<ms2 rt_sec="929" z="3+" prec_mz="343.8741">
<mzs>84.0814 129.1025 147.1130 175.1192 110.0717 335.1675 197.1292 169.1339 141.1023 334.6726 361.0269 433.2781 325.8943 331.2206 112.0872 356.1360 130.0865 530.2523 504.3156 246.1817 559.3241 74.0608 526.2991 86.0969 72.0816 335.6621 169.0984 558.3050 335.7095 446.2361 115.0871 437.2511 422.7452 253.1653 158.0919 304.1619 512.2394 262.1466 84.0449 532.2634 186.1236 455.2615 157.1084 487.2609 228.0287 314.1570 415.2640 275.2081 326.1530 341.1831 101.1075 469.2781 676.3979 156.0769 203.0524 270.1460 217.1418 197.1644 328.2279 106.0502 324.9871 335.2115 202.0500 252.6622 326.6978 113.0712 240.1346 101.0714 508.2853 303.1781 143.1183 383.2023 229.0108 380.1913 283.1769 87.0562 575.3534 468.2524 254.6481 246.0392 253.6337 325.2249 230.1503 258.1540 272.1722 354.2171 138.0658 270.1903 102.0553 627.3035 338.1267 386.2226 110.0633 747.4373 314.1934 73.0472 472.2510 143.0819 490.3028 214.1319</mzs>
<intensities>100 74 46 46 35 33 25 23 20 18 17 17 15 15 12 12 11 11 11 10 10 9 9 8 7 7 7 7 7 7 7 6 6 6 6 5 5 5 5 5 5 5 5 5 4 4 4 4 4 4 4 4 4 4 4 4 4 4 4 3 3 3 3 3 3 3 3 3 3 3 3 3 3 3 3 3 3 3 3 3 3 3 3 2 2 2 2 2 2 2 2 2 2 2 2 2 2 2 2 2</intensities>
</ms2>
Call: [Carbamidomethyl]-KPATAAGTKK, 45%; alternatively K[Carbamidomethyl]PATAAGTKK, 40%
From protein: Histone H1.3 (H1-3, P16402)
Protein positions: 161-170
Measured neutral mass: 1028.600 Da
Fragment ions, taking the likeliest candidate:
ion	m/z
y_1	147.11
y_1++	74.06
y_2	275.21
y_4	433.28
y_4++	217.14
y_5	504.32
y_5++	252.66
y_6	575.35
y_7	676.40
y_8	747.44
y_9++	422.75
b_1	186.12
b_2	283.18
b_3	354.22
b_4	455.26
b_5	526.30
y_1-H2O	129.10
y_1-NH3	130.09
y_4-H2O	415.26
b_3-NH3++	169.10
b_4-H2O	437.25
b_5-H2O	508.29
b_5-H2O++	254.65
immonium K-NH3	84.08
immonium K	101.11

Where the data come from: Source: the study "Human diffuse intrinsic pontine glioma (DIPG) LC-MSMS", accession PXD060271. The sample material stems from Homo sapiens. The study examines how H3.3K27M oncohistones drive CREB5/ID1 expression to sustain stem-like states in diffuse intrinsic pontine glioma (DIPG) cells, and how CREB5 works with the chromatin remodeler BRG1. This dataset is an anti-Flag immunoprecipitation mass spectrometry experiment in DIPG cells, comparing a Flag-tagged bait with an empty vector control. Sample conditions: material: cells; extract: anti-Flag immunoprecipitation. Protease for the digest: trypsin. The instrument was Q Exactive HF, and the fragmentation method was HCD.